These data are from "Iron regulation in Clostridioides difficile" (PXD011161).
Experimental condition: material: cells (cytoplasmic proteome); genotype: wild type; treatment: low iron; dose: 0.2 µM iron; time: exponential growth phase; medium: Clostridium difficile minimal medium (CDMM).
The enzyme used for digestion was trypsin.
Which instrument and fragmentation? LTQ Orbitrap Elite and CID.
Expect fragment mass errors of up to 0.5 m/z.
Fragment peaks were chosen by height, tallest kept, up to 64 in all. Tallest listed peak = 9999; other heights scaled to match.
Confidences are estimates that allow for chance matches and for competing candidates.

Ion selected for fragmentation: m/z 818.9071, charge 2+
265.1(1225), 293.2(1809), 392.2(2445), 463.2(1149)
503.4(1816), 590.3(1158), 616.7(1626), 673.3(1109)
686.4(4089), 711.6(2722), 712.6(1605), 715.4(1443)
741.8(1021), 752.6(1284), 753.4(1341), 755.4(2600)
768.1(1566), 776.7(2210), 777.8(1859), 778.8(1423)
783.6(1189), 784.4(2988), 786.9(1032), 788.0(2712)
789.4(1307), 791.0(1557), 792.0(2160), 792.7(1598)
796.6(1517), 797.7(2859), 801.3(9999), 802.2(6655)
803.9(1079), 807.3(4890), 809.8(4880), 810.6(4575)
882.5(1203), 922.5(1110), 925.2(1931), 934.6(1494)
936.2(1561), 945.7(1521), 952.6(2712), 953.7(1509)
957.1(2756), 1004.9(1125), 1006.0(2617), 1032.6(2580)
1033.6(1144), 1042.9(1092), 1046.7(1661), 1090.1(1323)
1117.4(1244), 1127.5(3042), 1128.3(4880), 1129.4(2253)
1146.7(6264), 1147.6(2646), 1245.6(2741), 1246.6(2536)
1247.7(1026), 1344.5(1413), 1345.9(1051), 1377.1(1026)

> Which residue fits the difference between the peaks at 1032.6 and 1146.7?
The observed gap, 114.1, agrees with the residue mass of asparagine (N), 114.0.

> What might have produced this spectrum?
YEVVNSDDVLEINK
How sure: confident, 99%

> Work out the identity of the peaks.
503.4 -> y4, 715.4 -> y6, 1032.6 -> y9, 1146.7 -> y10, 293.2 -> b2, 392.2 -> b3, 807.3 -> b7, 789.4 -> b7-18, 265.1 -> a2, 463.2 -> a4, 1245.6 -> y11 or b11-18, 809.8 -> parent-18^2, 1033.6 -> y9 M+1, 1147.6 -> y10 M+1

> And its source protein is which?
Protein kinase (KRM00_003760, A0AAN6A7I7), residues 15 to 28; number of other genes with the same peptide: 3.